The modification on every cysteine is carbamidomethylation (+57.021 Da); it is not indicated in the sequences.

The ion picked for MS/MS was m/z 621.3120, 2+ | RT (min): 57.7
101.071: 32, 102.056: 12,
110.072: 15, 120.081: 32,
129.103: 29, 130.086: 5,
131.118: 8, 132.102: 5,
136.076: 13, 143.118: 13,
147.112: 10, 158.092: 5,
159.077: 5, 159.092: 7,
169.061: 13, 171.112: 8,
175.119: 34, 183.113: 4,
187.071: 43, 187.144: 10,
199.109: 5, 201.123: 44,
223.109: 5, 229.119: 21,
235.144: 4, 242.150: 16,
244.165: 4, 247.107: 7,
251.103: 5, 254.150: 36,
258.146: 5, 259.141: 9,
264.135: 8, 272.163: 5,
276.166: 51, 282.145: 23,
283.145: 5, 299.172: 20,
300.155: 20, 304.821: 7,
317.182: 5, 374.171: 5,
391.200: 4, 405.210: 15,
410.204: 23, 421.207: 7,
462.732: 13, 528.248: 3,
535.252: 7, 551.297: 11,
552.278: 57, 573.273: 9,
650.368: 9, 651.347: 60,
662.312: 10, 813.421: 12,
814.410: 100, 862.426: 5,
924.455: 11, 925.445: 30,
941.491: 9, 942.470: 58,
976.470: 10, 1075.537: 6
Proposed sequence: EGIQYVFQ[Deamidated]TR
Chance of being right: 99%
Mods: deamidation on Q8; Chemical formula: C56H84N14O18; Theoretical neutral mass: 1240.6088 Da; Precursor mass error: +0.5 ppm; Share of listed intensity explained: 69%; Bond coverage: 8 of 9; Species: Homo sapiens; Neutral mass: 1240.609 Da
What each peak is: immonium Q at 101.07, a1 at 102.06, immonium F at 120.08, immonium Y at 136.08, int GI-28 at 143.12, y1-17 at 158.09, a2 at 159.08, b2-18 at 169.06, int GI at 171.11, y1 at 175.12, b2 at 187.07, int IQ at 242.15, y2-17 at 259.14, a3 at 272.16, y2 at 276.17, b3-18 at 282.15, int GIQ at 299.17, b3 at 300.16, int QYV at 391.20, y3 at 405.21, b4-18 at 410.20, y7-18(2+) at 462.73, y4-17 at 535.25, y4 at 552.28, b5-18 at 573.27, y5 at 651.35, y6 at 814.41, y7-18 at 924.46, y7-17 at 925.45, y7 at 942.47

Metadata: Sample source (organism): Homo sapiens. Sample conditions: material: liver tissue; method: LC-MS/MS, Q Exactive HF. Proteolysis: trypsin. Method used for fragmentation: HCD.